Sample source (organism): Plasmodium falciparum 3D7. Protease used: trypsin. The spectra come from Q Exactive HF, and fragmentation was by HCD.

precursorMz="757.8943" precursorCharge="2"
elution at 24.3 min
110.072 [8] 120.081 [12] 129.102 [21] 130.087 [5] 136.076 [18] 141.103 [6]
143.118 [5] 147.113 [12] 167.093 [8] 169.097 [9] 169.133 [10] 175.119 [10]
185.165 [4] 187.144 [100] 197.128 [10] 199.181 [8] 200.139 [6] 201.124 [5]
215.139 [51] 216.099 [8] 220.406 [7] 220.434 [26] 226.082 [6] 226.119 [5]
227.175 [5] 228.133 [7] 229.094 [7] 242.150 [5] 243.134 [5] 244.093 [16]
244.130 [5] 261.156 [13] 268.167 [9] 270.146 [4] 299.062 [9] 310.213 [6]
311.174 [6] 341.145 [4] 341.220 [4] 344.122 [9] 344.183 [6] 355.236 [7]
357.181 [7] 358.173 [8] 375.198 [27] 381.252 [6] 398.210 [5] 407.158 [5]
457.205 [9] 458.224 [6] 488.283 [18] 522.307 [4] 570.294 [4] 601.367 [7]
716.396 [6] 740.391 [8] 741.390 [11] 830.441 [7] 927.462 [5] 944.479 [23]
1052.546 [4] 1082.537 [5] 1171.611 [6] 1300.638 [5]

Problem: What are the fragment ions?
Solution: 129.102 -> y1-H2O; 130.087 -> y1-NH3; 147.113 -> y1; 187.144 -> a2; 197.128 -> b2-H2O; 199.181 -> internal-II-CO; 200.139 -> internal-NI-CO; 215.139 -> b2; 216.099 -> internal-EN-CO; 226.082 -> internal-EN-H2O; 227.175 -> internal-II; 228.133 -> internal-NI; 229.094 -> internal-NN; 243.134 -> internal-LE; 244.093 -> internal-EN; 244.130 -> y2-NH3; 261.156 -> y2; 341.220 -> internal-IIN; 344.122 -> internal-NND; 344.183 -> b3; 358.173 -> y3-NH3; 375.198 -> y3; 457.205 -> internal-INND; 458.224 -> b4; 488.283 -> y4; 601.367 -> y5; 716.396 -> y6; 830.441 -> y7; 927.462 -> y8-NH3; 944.479 -> y8; 1171.611 -> y10

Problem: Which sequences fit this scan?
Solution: TLENINNDIINNK
Estimated probability: 99%
Lower-ranked matches: nothing close

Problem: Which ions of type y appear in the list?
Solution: y1, y2, y3, y4, y5, y6, y7, y8 and y10.

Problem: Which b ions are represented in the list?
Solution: b2, b3 and b4.

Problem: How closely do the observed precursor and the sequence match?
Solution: Error +0.3 ppm vs. calculated m/z 757.8941.

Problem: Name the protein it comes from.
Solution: Tripartite motif protein, putative (PF3D7_1307900, Q8IEN6), residues 642 to 654.